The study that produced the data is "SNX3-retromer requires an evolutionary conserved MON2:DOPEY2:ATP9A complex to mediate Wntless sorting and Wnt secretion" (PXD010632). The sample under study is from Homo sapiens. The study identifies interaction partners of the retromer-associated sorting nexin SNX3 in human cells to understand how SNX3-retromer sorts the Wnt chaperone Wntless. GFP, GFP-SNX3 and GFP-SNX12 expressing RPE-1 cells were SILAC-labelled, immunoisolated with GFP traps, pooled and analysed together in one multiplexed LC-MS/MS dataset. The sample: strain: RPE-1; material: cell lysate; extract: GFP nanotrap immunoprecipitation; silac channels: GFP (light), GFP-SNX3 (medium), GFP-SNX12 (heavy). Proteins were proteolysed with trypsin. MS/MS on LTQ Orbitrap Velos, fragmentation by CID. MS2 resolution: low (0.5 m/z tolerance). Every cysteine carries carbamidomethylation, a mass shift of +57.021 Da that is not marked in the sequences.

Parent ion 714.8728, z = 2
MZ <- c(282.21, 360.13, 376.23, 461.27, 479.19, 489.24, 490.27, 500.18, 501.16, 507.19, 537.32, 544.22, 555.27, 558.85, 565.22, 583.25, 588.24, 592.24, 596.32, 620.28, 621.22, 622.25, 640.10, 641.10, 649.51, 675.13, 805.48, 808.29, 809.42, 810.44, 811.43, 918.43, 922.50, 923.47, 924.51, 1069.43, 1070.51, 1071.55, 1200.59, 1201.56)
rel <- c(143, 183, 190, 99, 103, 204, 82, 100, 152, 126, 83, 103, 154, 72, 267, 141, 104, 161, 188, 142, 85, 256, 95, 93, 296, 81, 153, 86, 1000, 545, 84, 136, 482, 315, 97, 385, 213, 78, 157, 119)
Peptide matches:
1. MPMFIVNTNVPR(+10) - 99%
Theoretical neutral mass: 1427.7293 Da; Mass error: +1.2 ppm; Share of listed intensity explained: 64%; Bond coverage: 7 of 11; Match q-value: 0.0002; From protein: Macrophage migration inhibitory factor (MIF, P14174); Species: Homo sapiens; Neutral mass: 1427.731 Da; Order not shown by the fragments: V6-N7, T8-V10, P11-R12
Peak annotations: 282.21 y2; 360.13 b3; 479.19 a4; 489.24 b4-18; 490.27 b4-18 iso1; 507.19 b4; 592.24 a5; 596.32 y5; 620.28 b5; 649.51 y11^2; 809.42 y7; 810.44 y7 iso1; 922.50 y8; 923.47 y8 iso1; 1069.43 y9; 1070.51 y9 iso1; 1200.59 y10; 1201.56 y10 iso1